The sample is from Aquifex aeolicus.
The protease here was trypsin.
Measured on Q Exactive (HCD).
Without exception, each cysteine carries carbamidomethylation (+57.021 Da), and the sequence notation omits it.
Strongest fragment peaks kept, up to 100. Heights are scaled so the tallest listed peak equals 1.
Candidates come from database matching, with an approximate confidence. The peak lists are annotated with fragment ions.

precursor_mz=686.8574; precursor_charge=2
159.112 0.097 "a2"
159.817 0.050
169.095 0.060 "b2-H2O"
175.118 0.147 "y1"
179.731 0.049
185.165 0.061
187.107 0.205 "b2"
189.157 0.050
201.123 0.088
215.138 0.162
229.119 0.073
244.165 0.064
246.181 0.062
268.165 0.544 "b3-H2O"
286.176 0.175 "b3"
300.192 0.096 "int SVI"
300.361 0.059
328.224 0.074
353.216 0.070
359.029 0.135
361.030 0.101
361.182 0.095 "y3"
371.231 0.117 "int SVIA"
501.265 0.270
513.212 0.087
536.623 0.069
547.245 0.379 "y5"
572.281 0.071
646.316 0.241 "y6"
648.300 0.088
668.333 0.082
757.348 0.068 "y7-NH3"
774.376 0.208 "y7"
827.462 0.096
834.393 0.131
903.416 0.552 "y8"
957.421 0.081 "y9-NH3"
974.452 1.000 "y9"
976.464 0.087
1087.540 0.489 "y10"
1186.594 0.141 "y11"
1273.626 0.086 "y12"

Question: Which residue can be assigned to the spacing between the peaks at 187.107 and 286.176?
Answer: Gap 99.069: valine (V), residue mass 99.068.

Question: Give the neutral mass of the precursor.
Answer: Take the m/z, subtract 1.00728, multiply what remains by 2, and you get 1371.700 Da.

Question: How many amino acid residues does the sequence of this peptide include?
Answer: Residue count: 13.

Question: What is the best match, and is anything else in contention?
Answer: VSVIAEQVGEEGR (99%)

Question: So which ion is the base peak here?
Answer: Ion y9 is the peak at m/z 974.452: the last 9 residues (AEQVGEEGR), charge 1+.